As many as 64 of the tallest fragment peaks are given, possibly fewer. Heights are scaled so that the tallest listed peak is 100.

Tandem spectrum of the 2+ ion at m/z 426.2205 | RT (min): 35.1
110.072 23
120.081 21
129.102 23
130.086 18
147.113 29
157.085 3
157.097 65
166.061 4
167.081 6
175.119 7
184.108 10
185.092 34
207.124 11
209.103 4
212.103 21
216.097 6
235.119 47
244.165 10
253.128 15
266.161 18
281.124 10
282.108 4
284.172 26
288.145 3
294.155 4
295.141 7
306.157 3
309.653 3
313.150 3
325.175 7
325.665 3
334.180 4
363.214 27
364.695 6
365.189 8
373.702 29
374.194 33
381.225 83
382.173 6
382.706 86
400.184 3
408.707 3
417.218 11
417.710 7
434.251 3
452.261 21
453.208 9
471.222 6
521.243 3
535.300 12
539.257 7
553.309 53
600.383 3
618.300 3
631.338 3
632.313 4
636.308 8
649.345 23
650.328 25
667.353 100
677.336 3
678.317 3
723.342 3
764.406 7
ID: SPNTAPHK [very strong]
Elemental formula: C36H58N12O12; Error: -3.8 ppm; Protein: Ferrochelatase, mitochondrial (FECH, P22830); Residues: 151-158; Protein's organism: Homo sapiens
Fragment matches: Imm-H 110.072; y_1-H2O 129.102; y_1-NH3 130.086; y_1 147.113; a_2 157.097; b_2-H2O 167.081; int. PN-CO 184.108; b_2 185.092; int. PH-CO 207.124; int. PN 212.103; int. NT 216.097; int. PH 235.119; y_2-H2O 266.161; b_3-H2O 281.124; b_3-NH3 282.108; y_2 284.172; int. PNT-H2O 295.141; int. APH 306.157; int. PNT 313.150; y_6-H2O²⁺ 325.175; y_6-NH3²⁺ 325.665; y_6²⁺ 334.180; y_3-H2O 363.214; y_7-H2O²⁺ 373.702; y_7-NH3²⁺ 374.194; y_3 381.225; b_4-H2O 382.173; y_7²⁺ 382.706; b_4 400.184; prec-H2O²⁺ 417.218; prec-NH3²⁺ 417.710; y_4-H2O 434.251; y_4 452.261; b_5-H2O 453.208; b_5 471.222; y_5-H2O 535.300; y_5 553.309; int. PNTAPH 618.300; y_6-H2O 649.345; y_6-NH3 650.328; y_6 667.353; y_7 764.406

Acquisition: Sample source (organism): Homo sapiens. The technique used to fragment the peptides was HCD.